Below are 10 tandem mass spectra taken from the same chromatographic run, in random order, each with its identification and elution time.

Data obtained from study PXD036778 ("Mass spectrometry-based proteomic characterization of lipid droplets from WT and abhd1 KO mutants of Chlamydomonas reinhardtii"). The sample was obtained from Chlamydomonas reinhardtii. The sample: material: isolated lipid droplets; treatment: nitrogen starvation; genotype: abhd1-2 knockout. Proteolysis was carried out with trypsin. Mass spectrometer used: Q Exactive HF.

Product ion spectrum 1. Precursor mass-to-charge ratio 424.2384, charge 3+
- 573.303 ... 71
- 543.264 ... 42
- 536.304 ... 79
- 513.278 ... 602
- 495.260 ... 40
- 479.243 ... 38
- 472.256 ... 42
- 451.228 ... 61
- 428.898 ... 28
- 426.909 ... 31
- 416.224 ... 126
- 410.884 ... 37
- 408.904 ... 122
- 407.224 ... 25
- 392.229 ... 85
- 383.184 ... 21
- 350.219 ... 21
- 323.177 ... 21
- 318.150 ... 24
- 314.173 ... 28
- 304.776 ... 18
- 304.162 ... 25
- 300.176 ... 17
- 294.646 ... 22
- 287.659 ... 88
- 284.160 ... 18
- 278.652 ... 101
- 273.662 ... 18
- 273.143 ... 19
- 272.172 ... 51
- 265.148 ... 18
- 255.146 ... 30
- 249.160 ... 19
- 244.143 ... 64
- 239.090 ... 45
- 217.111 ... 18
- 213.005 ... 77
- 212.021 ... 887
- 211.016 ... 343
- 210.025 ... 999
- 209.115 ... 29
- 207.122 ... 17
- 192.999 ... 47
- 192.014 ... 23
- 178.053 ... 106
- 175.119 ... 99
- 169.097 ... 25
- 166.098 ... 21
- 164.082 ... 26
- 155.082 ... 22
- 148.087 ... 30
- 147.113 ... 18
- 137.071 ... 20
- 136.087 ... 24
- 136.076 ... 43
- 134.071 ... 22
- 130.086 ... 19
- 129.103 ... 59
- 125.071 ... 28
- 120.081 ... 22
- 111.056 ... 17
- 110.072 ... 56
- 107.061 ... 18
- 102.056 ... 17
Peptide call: HVLHSALPGSPR, probability 99%
Ion assignments:
mz,ion
110.07,Imm-H
175.12,y1
244.14,b4^2
255.15,y2-NH3
272.17,y2
278.65,b5-H2O^2
287.66,b5^2
314.17,b6-H2O^2
323.18,b6^2
350.22,b3
416.22,y4
513.28,y5
Recorded at 27.5 min

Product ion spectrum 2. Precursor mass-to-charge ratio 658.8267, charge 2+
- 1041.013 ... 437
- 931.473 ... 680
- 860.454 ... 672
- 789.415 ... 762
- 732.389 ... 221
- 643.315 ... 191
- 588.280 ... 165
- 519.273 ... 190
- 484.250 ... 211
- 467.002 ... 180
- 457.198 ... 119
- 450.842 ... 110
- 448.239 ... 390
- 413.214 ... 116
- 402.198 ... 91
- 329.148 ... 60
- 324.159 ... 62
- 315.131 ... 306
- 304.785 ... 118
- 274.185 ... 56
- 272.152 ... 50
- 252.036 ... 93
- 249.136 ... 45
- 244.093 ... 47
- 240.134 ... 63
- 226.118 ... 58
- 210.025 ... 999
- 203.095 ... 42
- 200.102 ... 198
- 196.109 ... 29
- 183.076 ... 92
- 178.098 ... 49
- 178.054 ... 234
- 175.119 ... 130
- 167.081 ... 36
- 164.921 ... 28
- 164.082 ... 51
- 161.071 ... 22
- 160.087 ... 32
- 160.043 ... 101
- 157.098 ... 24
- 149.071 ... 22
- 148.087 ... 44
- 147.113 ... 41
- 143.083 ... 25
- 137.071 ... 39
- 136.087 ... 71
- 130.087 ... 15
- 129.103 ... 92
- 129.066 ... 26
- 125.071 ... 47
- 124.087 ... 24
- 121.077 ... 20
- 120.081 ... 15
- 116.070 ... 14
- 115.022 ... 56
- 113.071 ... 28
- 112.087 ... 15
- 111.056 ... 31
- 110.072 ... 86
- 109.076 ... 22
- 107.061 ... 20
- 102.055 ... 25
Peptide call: AQDAAAGAAAAATEK, probability 99%
Ion assignments:
mz,ion
102.06,Imm-E
129.07,internal AG
129.10,y1-H2O
130.09,y1-NH3
143.08,internal AA
147.11,y1
183.08,b2-NH3
200.10,b2
244.09,internal QD
315.13,b3
329.15,internal DAAA
448.24,y4
457.20,b5
519.27,y5
732.39,y8
789.42,y9
860.45,y10
931.47,y11
Recorded at 27.4 min

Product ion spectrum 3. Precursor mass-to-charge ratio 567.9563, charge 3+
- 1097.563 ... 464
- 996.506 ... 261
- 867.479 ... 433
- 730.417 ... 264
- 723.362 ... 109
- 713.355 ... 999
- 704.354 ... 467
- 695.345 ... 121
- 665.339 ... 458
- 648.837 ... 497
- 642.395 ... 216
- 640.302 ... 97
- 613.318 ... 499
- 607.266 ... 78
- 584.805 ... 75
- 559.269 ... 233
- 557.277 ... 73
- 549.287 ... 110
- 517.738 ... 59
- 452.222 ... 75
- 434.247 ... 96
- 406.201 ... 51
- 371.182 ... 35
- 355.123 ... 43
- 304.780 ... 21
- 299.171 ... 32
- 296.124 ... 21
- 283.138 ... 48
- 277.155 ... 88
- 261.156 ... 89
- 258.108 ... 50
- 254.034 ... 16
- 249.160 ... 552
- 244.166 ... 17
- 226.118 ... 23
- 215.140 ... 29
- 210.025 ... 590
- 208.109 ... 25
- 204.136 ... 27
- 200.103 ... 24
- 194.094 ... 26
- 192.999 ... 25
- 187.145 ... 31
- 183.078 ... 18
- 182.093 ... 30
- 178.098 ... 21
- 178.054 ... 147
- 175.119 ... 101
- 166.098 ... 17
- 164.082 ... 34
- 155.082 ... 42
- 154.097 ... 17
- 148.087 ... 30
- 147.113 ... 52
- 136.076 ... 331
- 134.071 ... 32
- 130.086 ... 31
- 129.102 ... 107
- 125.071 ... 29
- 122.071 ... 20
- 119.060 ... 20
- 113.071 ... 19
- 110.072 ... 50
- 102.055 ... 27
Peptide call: YIEAGATEHARELGGK, probability 99%
Ion assignments:
mz,ion
102.06,Imm-E
110.07,Imm-H
129.10,y1-H2O
130.09,y1-NH3
136.08,Imm-Y
147.11,y1
200.10,internal AGA
204.14,y2
249.16,a2
258.11,internal EAG
261.16,y3
277.16,b2
406.20,b3
434.25,y8^2
549.29,y10^2
584.81,y11^2
613.32,y12^2
648.84,y13^2
704.35,y14-H2O^2
713.36,y14^2
730.42,y7
867.48,y8
996.51,y9
1097.56,y10
Recorded at 31.7 min

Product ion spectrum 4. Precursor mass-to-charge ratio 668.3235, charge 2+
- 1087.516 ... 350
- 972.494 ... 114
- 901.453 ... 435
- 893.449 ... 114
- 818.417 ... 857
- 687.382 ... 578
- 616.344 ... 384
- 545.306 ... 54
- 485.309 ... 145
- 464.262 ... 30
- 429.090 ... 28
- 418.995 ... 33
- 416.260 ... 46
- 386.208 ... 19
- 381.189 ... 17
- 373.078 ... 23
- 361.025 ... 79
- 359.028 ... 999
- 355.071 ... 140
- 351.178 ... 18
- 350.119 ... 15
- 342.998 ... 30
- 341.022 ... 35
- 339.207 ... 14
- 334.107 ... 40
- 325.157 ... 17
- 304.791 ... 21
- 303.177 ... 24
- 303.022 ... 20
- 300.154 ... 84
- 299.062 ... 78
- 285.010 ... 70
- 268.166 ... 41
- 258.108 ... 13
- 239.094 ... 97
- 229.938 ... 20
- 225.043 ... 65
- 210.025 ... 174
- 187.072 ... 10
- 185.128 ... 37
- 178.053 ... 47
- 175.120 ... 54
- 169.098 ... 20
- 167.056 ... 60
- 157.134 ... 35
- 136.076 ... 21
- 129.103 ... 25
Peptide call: LADAM[Oxidation]MAAELQR, probability 99%
Ion assignments:
mz,ion
157.13,a2
175.12,y1
185.13,b2
258.11,internal ADA
300.15,b3
303.18,y2
334.11,internal DAM[Oxidation]
350.12,internal AM[Oxidation]M
416.26,y3
545.31,y4
616.34,y5
687.38,y6
818.42,y7
901.45,y8-CH4SO
972.49,y9-CH4SO
1087.52,y10-CH4SO
Recorded at 62.0 min

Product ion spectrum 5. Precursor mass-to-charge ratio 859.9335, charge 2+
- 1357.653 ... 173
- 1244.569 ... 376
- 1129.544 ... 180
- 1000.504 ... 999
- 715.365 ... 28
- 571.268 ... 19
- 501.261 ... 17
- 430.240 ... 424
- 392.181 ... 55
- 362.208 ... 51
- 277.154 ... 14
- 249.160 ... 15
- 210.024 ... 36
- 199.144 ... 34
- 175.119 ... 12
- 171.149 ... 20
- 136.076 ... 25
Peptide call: VVYLDEPSTGLDPASR, probability 99%
Ion assignments:
mz,ion
136.08,Imm-Y
171.15,a2
175.12,y1
199.14,b2
249.16,internal YL-CO
277.15,internal YL
362.21,b3
392.18,internal YLD
430.24,y4
571.27,internal PSTGLD
715.37,y7
1000.50,y10
1129.54,y11
1244.57,y12
1357.65,y13
Recorded at 83.9 min

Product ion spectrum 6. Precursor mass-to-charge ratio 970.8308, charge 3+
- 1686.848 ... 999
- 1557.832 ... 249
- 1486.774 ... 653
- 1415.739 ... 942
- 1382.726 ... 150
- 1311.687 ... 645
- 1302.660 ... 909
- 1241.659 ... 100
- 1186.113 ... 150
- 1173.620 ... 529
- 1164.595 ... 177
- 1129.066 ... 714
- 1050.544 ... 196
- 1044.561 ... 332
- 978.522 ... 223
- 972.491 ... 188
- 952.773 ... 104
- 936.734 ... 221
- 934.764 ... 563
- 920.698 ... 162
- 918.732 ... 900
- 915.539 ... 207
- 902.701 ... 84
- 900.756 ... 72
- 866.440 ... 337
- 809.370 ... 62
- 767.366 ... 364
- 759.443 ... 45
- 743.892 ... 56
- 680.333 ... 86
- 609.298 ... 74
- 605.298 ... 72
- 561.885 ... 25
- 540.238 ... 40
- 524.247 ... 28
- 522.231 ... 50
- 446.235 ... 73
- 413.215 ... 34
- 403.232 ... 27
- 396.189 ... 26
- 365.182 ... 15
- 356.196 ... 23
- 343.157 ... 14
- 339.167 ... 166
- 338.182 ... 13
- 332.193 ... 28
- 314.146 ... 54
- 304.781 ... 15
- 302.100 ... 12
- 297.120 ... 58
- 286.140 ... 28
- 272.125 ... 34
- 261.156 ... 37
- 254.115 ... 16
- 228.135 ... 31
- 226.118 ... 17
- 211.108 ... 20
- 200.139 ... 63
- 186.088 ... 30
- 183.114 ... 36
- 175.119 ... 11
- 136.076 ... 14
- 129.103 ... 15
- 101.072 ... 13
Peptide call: QVQGQLGEDLGVEAALEEEGVTRVAAGGK, probability 99%
Ion assignments:
mz,ion
101.07,a1
129.10,y1-H2O
186.09,internal QG
200.14,a2
211.11,b2-NH3
228.14,b2
261.16,y3
286.14,internal DLG
302.10,internal GED
314.15,internal QGQ
332.19,y4
338.18,b3-H2O
339.17,b3-NH3
356.20,b3
396.19,b4-NH3
403.23,y5
413.22,b4
524.25,b5-NH3
743.89,y15^2
759.44,y8
915.54,y10
978.52,y20^2
1044.56,y11
1129.07,y23^2
1173.62,y12
1302.66,y13
1382.73,y28-H2O^2
1415.74,y14
1486.77,y15
1557.83,y16
1686.85,y17
Probable co-eluting peptide: EAAANTAFNAIVSAYNANK [z=2] - b3 272.13, y4 446.24, y5 609.30, y6 680.33, y7 767.37, y8 866.44, y11 1164.60
Recorded at 125.4 min

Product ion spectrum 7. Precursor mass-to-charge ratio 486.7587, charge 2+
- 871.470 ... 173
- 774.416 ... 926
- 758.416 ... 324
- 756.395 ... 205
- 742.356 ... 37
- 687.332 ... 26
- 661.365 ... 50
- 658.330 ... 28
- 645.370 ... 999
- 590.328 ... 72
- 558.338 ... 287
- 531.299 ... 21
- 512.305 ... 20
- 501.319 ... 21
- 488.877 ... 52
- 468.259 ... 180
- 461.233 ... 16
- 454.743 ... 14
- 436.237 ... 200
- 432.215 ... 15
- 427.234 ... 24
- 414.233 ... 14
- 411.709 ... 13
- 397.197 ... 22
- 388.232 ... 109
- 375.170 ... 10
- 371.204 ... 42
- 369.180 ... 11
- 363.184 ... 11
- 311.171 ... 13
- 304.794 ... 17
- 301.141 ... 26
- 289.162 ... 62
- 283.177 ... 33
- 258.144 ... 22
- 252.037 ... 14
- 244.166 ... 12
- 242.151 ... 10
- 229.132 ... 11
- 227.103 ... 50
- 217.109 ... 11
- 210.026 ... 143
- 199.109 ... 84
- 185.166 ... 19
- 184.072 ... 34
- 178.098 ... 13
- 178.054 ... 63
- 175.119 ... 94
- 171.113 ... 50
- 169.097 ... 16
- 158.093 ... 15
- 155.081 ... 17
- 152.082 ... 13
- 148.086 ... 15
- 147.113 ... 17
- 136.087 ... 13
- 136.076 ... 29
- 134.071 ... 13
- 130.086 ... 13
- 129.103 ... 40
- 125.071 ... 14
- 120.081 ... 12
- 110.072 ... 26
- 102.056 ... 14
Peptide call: TPESGLVGGR, probability 99%
Ion assignments:
mz,ion
102.06,Imm-E
158.09,y1-NH3
171.11,a2
175.12,y1
199.11,b2
227.10,internal PE
258.14,internal SGL
289.16,y3
371.20,y4-NH3
388.23,y4
427.23,y9-H2O^2
436.24,y9^2
501.32,y5
558.34,y6
645.37,y7
774.42,y8
871.47,y9
Recorded at 29.7 min

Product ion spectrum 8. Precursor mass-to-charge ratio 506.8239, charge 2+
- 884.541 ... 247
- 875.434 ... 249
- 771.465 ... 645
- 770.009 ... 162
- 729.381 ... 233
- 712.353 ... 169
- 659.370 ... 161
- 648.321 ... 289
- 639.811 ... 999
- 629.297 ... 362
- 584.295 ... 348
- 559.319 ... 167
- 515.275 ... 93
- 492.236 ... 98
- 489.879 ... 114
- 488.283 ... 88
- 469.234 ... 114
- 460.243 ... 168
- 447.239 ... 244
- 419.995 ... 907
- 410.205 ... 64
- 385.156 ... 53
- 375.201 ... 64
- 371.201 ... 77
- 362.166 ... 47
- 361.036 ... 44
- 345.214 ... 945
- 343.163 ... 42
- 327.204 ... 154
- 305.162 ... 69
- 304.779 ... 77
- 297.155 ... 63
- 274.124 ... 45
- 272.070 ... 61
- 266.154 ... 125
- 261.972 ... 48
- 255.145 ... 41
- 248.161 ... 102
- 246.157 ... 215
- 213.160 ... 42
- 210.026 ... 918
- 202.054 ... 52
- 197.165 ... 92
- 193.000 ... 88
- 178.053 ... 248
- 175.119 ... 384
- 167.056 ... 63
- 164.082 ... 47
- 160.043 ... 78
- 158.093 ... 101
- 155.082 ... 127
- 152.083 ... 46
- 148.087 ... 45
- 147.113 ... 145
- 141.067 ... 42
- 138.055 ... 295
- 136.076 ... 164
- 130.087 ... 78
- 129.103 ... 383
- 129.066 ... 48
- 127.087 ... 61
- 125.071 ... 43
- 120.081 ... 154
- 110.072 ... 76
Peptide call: KLLVVDPTK, probability 99%
Ion assignments:
mz,ion
129.10,y1-H2O
130.09,y1-NH3
147.11,y1
248.16,y2
327.20,y3-H2O
345.21,y3
460.24,y4
771.47,y7
884.54,y8
Recorded at 42.9 min

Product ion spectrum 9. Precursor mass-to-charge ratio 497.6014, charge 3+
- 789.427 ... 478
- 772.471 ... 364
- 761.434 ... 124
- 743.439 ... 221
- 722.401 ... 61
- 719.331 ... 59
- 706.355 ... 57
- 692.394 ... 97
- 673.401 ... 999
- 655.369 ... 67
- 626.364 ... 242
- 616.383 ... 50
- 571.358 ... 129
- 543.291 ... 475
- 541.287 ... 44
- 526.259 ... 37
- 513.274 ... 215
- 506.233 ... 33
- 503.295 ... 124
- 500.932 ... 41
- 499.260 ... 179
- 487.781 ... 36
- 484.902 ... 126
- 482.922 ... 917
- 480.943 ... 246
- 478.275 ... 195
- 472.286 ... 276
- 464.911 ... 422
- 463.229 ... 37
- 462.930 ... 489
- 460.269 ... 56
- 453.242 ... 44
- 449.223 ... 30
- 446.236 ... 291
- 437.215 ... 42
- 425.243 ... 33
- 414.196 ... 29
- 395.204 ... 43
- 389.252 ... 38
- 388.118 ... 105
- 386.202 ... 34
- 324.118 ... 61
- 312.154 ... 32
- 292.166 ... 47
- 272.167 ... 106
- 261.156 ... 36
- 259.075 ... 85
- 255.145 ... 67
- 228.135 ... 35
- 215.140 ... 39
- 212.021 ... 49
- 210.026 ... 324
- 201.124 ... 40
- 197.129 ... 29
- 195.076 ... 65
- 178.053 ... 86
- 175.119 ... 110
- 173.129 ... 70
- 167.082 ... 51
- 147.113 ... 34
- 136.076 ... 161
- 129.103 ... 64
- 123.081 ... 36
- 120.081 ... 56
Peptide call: EM[Oxidation]ELSLVGLNKGGK, probability 99%
Ion assignments:
mz,ion
129.10,y1-H2O
147.11,y1
259.08,b2-H2O
261.16,y3
388.12,b3-H2O
389.25,y4
503.30,y5
616.38,y6
673.40,y7
719.33,b6
772.47,y8
Recorded at 64.1 min

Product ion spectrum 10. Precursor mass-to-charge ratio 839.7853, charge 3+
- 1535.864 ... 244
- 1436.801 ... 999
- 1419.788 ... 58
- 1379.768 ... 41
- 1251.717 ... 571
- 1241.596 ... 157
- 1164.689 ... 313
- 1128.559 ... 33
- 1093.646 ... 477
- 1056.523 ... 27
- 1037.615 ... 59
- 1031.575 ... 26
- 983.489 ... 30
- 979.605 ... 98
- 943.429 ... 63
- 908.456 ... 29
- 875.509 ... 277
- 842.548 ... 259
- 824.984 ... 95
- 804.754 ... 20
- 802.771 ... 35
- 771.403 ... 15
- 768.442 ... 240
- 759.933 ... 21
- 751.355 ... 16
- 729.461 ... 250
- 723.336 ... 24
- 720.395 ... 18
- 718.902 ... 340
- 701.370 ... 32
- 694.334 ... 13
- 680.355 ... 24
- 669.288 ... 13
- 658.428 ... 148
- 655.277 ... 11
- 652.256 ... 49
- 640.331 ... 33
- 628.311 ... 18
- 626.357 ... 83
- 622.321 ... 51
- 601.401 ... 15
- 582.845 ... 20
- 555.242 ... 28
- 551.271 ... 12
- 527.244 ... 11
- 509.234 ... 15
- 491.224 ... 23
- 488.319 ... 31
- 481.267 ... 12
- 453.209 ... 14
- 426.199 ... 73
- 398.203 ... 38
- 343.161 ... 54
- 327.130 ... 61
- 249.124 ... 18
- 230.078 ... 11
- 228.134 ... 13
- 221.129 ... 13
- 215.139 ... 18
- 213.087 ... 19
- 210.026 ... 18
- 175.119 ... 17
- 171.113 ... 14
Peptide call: LGGDPDNVTLVGQSAGGHLAGLSLLR, probability 99%
Ion assignments:
mz,ion
171.11,b2
175.12,y1
213.09,internal DP
215.14,internal TL
228.13,b3
230.08,internal DN
327.13,internal PDN
343.16,b4
426.20,internal PDNV
488.32,y4
527.24,a6
555.24,b6
582.85,y12^2
601.40,y5
626.36,y13^2
640.33,internal PDNVTL
652.26,b7-NH3
658.43,y6
669.29,b7
718.90,y15^2
729.46,y7
759.93,y16-NH3^2
768.44,y16^2
824.98,y17^2
842.55,y8
875.51,y18^2
979.61,y9
1093.65,y11
1164.69,y12
1251.72,y13
1379.77,y14
1419.79,y15-NH3
1436.80,y15
1535.86,y16
Recorded at 125.1 min